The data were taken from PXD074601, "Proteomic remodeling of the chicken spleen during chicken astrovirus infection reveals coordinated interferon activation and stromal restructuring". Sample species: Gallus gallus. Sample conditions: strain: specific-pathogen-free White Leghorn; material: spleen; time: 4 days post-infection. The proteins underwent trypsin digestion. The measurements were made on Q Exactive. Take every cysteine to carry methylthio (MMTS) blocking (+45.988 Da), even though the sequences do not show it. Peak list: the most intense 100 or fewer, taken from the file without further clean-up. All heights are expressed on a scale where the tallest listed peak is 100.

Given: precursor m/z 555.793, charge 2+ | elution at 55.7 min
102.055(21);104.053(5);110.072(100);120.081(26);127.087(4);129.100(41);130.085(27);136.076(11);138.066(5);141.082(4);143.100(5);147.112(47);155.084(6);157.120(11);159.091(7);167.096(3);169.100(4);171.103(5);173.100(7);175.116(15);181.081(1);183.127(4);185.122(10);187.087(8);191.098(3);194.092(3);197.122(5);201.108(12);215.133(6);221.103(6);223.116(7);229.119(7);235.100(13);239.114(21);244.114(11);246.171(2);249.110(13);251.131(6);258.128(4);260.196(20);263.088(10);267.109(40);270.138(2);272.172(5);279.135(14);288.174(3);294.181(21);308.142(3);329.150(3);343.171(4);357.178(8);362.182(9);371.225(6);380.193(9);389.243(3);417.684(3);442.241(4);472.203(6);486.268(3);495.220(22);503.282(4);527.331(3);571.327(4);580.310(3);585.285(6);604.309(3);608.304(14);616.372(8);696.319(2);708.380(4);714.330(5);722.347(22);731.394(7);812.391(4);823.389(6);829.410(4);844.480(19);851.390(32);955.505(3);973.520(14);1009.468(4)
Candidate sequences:
1. HEIDLNEIK 99%
Chemical formula: C48H79N13O17
Monoisotopic mass: 1109.5717 Da
Explained intensity: 55%
Cleavages seen: 8 of 8
Observed mass: 1109.571 Da
Stretches of unproven order: none
Assignments: 102.06: imm. E, 110.07: imm. H, 130.09: y1-NH3, 147.11: y1, 229.12: int(ID), 239.11: a2, 260.20: y2, 267.11: b2, 357.18: int(LNE), 362.18: b3-H2O, 371.23: y3-H2O, 380.19: b3, 389.24: y3, 417.68: b7-NH3++, 472.20: int(DLNE), 495.22: b4, 503.28: y4, 580.31: a5, 608.30: b5, 616.37: y5, 722.35: b6, 731.39: y6, 844.48: y7, 851.39: b7, 955.51: y8-H2O, 973.52: y8